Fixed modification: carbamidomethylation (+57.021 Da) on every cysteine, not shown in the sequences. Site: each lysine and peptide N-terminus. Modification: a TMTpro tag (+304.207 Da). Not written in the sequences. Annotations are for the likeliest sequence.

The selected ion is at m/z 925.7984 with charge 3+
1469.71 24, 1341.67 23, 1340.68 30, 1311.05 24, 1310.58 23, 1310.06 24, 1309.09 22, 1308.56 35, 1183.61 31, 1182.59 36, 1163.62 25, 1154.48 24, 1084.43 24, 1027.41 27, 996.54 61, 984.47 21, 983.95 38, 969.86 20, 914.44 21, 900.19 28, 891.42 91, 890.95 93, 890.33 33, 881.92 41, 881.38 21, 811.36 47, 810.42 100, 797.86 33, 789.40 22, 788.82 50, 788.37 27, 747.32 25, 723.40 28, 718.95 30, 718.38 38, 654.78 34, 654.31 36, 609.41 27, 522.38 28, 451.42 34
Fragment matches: y1+ +K at 451.42, y2+ +A at 522.38, y3+ +S at 609.41, y4+ +N at 723.40, y5+ +S at 810.42, y6+ +W at 996.54, y7+ +W at 1182.59, y9+ +GT at 1340.68, b9++ at 654.31, b11++ +GA at 718.38, b12++ +G at 747.32, b13++ +T at 797.86, b14++ +W at 890.33, b15++ +W at 983.95, b16++ +S at 1027.41, b17++ +N at 1084.43, b13-H2O++ at 788.37, b14-H2O++ at 881.38, y5+ iso1 at 811.36, y7+ iso1 at 1183.61, y9+ iso1 at 1341.67
Proposed peptides:
1. FLTAGHCTDGAGTWWSNSAK, 99%
Modifications: only the fixed ones
Theoretical neutral mass: 2774.3732 Da
Bond coverage: 10 of 19
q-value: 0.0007
Observed mass: 2774.373 Da
Specificity: one end was not made by the enzyme
Order not shown by the fragments: F1-D9, G10-A11

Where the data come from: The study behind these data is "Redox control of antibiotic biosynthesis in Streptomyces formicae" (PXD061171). The sample analysed here came from Streptomyces formicae. The sample: material: whole-cell biomass; medium: SFM agar; time: 5 days growth. Peptides were generated by digestion with trypsin. MS instrument: Orbitrap Eclipse | fragmentation: CID. Low-resolution MS/MS; allow 0.5 m/z on fragment masses.